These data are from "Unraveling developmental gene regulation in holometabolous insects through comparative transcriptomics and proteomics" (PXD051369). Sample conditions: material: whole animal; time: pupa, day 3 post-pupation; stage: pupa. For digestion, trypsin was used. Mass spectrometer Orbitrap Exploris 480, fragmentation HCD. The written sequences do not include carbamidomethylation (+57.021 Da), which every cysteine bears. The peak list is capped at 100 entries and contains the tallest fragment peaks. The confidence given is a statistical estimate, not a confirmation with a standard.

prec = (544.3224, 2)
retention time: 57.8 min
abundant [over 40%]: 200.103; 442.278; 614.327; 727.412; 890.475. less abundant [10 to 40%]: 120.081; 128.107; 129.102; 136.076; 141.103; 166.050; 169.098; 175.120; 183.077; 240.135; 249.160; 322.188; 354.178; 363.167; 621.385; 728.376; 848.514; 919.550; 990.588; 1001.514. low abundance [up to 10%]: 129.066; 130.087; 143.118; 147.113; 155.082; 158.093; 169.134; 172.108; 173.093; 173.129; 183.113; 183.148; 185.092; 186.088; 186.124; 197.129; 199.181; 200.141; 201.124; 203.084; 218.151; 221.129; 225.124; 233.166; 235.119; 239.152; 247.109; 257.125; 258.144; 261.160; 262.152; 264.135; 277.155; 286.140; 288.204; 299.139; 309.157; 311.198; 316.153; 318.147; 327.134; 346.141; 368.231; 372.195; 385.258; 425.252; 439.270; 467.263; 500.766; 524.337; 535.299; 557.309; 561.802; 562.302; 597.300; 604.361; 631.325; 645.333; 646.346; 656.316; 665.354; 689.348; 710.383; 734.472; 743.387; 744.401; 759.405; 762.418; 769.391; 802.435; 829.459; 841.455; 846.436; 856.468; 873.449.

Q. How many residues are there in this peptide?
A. A total of 10 residues.

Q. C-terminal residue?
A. R (arginine).

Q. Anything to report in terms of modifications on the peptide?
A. No, there is none to report.

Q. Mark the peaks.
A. 175.120 y1 +R, 288.204 y2 +L, 524.337 y4 +HV, 621.385 y5 +P, 311.198 y5^2+, 734.472 y6 +L, 848.514 y7 +N, 919.550 y8 +A, 990.588 y9 +A, 169.098 b2 +PA, 240.135 b3 +A, 354.178 b4 +N, 467.263 b5 +L, 158.093 y1-NH3, 604.361 y5-NH3, 141.103 a2, 439.270 a5

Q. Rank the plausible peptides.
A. PAANLPHVLR 99%